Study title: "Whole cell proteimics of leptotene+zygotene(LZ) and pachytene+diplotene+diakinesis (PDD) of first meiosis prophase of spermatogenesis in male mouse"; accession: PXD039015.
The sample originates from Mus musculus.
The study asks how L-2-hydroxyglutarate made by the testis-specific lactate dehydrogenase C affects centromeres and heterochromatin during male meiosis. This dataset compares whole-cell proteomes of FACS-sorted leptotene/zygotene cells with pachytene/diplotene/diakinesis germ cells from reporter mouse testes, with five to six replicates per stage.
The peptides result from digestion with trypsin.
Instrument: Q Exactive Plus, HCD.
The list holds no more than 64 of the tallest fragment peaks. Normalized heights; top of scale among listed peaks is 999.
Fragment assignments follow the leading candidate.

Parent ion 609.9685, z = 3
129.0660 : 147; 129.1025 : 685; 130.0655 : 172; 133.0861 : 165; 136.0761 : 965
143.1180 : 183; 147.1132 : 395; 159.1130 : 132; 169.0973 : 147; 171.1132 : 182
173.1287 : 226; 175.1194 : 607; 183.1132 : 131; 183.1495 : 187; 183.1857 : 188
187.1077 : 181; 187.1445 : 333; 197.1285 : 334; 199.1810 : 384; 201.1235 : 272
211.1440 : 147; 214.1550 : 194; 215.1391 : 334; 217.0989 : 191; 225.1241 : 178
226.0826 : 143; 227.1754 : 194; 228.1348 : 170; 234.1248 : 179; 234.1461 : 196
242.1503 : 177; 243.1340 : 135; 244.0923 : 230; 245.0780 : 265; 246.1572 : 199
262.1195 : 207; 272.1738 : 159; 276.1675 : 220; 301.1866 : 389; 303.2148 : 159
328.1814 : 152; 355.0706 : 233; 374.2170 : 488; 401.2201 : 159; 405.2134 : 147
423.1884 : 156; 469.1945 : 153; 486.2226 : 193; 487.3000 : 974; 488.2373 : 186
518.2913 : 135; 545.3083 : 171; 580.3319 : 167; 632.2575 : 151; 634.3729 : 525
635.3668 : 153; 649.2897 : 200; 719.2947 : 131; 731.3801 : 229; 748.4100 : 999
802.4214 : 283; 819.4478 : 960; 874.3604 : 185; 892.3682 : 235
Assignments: {"136.0761": "imm. Y", "143.1180": "VA-CO internal", "159.1130": "SV-CO internal", "169.0973": "SV-H2O internal", "171.1132": "VA internal", "175.1194": "y1", "187.1077": "SV internal", "214.1550": "a2", "225.1241": "b2-NH3", "234.1248": "NF-CO internal", "242.1503": "b2", "245.0780": "DE internal", "246.1572": "y2", "262.1195": "NF internal", "374.2170": "y3", "469.1945": "b4-NH3", "486.2226": "b4", "487.3000": "y4", "632.2575": "b5-NH3", "634.3729": "y5", "649.2897": "b5", "719.2947": "b6-NH3", "731.3801": "y6-NH3", "748.4100": "y6", "802.4214": "y7-NH3", "819.4478": "y7", "892.3682": "b8-H2O"}
Sequence: QLDEYSSSVANFLQAR
Estimated probability: 0.99
Elemental formula: C79H122N22O28
Monoisotopic mass: 1826.8799 Da
Intensity explained: 53%
Taxon: Mus musculus
Observed mass: 1826.884 Da
Order not fixed by the main ion series: Q1-L2, D3-E4, S6-V9